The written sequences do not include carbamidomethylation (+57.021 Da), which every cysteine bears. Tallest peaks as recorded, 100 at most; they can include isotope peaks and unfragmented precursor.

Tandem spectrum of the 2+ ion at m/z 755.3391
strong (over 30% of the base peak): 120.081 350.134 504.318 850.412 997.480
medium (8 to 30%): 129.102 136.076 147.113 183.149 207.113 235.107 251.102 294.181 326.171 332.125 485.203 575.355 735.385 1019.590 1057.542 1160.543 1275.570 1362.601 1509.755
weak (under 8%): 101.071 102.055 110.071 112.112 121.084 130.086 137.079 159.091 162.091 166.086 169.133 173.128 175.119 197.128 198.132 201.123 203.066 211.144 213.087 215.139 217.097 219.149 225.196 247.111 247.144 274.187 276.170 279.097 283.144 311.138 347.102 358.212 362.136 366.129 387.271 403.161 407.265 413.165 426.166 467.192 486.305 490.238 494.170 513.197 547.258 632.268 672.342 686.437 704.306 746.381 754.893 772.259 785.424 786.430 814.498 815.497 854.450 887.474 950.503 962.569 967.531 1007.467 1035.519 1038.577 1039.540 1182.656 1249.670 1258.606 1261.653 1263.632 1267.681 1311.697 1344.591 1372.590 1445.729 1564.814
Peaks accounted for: Imm-F 120.08 | Imm-F 13C 121.08 | y1-H2O 129.10 | y1-NH3 130.09 | Imm-Y 136.08 | Imm-Y 13C 137.08 | y1 147.11 | internal-PI-CO 183.15 | internal-SD 203.07 | a2 207.11 | internal-PI 211.14 | b2-H2O 217.10 | b2 235.11 | internal-DY-CO 251.10 | y2-H2O 276.17 | internal-DY 279.10 | internal-YF-CO 283.14 | y2 294.18 | internal-YF 311.14 | b3-H2O 332.13 | internal-DCA 347.10 | b3 350.13 | internal-PIF 358.21 | internal-SDY 366.13 | y3 407.27 | internal-DYF 426.17 | a4 485.20 | y4-H2O 486.31 | y8-H2O^2+ 490.24 | internal-FDCA 494.17 | y4 504.32 | b4 513.20 | y5 575.36 | y6 735.39 | y7 850.41 | y8 997.48 | y9 1160.54 | y10 1275.57 | y11-H2O 1344.59 | y11 1362.60
Leading candidate: FSDYFDCAPIFK
How sure: near certain
Alternative assignments: none found
Modifications: only the fixed ones | Matched intensity: 73% | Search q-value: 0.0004

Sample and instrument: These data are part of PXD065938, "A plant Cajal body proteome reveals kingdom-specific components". The biological material was derived from Nicotiana benthamiana. The sample: material: leaf nuclear fractions and isolated Cajal bodies; extract: fluorescence-activated sorted nuclei and particles, crosslink reversed; method: label-free, Orbitrap Exploris 480, top20 HCD; pooled peak list. enzyme=trypsin. Fragment peaks have been charge-reduced to 1+ wherever their charge could be determined.